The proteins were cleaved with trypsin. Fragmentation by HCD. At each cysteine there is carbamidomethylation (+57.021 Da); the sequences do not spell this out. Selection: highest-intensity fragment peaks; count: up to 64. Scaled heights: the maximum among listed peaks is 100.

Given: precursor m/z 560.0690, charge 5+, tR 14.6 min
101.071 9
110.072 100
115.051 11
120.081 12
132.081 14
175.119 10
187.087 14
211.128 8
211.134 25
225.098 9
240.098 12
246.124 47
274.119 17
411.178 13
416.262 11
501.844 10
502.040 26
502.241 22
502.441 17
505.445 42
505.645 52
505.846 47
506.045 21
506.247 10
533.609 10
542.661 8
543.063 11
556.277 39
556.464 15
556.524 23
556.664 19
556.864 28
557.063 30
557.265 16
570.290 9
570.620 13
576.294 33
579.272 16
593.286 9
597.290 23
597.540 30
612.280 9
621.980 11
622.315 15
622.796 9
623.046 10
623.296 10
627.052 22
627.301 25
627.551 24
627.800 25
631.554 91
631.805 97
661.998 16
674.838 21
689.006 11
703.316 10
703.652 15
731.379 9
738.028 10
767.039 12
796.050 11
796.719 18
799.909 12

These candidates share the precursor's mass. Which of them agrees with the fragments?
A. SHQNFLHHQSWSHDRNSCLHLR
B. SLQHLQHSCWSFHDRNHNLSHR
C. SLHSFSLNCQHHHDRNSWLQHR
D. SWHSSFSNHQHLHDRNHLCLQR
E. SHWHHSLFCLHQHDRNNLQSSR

D
For the b and y ions, the match counts are 2 for A, 1 for B, 2 for C, 15 for D and 4 for E.

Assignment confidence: secure
Explained peaks: 101.071 Imm-Q, 110.072 Imm-H, 120.081 Imm-F, 175.119 y1, 246.124 a2, 274.119 b2, 411.178 b3, 416.262 y3, 505.445 y20^5, 505.645 y20^5 isotope, 505.846 y20^5 2nd isotope, 506.045 y20^5 3rd isotope, 533.609 y12+++, 542.661 y21^5, 556.464 prec-H2O^5, 556.664 prec-NH3^5, 556.864 prec-NH3^5 isotope, 557.063 prec-NH3^5 2nd isotope, 557.265 prec-NH3^5 3rd isotope, 576.294 y4, 621.980 y14+++, 622.315 y14+++ isotope, 674.838 y10++, 689.006 y16+++, 703.316 b17+++, 703.652 b17+++ isotope, 731.379 y11++, 738.028 y17+++, 767.039 y18+++, 796.050 y19+++, 799.909 y12++